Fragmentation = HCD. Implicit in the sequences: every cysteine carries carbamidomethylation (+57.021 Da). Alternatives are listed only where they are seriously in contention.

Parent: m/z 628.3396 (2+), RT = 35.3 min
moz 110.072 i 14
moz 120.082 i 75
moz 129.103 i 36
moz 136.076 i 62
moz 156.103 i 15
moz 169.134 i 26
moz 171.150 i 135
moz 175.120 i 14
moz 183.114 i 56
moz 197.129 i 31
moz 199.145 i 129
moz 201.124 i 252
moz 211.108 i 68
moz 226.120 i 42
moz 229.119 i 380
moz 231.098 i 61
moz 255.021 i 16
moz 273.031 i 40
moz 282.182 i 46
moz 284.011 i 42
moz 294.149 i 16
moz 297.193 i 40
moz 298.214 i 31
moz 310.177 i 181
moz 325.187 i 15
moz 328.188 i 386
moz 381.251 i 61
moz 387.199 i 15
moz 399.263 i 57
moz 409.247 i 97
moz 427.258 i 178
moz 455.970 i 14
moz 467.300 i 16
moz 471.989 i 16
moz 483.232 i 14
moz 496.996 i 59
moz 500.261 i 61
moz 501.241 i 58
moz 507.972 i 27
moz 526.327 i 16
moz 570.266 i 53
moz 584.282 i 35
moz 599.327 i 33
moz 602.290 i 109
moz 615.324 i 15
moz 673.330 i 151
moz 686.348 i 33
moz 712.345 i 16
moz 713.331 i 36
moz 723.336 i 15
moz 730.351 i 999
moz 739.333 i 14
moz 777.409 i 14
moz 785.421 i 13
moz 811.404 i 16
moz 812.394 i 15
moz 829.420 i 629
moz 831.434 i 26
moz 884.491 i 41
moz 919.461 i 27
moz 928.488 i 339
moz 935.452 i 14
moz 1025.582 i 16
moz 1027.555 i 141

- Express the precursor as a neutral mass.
  M = (m/z − 1.00728) × 2 = 1254.665 Da.

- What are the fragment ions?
  231.098: y2+
387.199: y3+
501.241: y4+
602.290: y5+
673.330: y6+
730.351: y7+
829.420: y8+
928.488: y9+
1027.555: y10+
229.119: b2+
328.188: b3+
427.258: b4+
526.327: b5+
1025.582: b10+
483.232: y4-H2O+
584.282: y5-H2O+
712.345: y7-H2O+
713.331: y7-NH3+
811.404: y8-H2O+
812.394: y8-NH3+
211.108: b2-H2O+
310.177: b3-H2O+
409.247: b4-H2O+
201.124: a2+
399.263: a4+
171.150: internal VV-CO
199.145: internal VV
298.214: internal VVV

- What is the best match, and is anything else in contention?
  EVVVVGATNRPD (prob. 99%)